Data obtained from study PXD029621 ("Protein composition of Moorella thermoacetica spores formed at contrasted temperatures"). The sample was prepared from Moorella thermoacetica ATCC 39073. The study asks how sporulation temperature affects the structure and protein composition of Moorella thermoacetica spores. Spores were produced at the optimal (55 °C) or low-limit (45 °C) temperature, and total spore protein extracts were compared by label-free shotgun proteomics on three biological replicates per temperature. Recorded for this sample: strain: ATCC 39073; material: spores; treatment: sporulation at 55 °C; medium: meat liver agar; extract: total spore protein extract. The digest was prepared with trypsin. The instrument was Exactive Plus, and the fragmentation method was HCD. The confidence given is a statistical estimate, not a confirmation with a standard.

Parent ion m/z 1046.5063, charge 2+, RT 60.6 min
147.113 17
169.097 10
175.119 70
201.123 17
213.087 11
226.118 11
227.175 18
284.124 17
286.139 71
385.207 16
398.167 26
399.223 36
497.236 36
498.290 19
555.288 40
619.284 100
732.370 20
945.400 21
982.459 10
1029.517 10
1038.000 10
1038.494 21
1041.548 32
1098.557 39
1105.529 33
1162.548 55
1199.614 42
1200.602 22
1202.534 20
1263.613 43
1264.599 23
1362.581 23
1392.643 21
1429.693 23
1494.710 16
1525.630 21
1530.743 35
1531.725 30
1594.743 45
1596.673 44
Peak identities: y5+ at 619.28 | b3+ at 286.14 | y1+ at 175.12 | y10+ at 1162.55 | y14+ at 1594.74 | y11+ at 1263.61 | y5-CH4SO+ at 555.29 | y10-CH4SO+ at 1098.56 | b4+ at 399.22 | y14-CH4SO+ at 1530.74 | y9+ at 1105.53 | y13-CH4SO+ at 1429.69 | parent-NH3++ 13C at 1038.49 | y12+ at 1392.64 | y6+ at 732.37 | b5+ at 498.29 | int. IL at 227.18 | int. GPE at 284.12 | int. VT at 201.12 | parent-NH3++ at 1038.00 | int. PA at 169.10
Putative peptide: GDILVTTETGPEFLPAM(ox)ER (prob. 85%); or GDILVTTETGPEFLP(ox)AMER (prob. 5%)
The site of the modification is ambiguous.
Modifications: oxidation on M17
Theoretical neutral mass: 2091.0194 Da
Error: -10.2 ppm
Cleavages seen: 10 of 18
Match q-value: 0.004
Source protein: Pyruvate kinase (Moth_1867, Q2RHC2)
Organism: Moorella thermoacetica
Precursor neutral mass: 2090.998 Da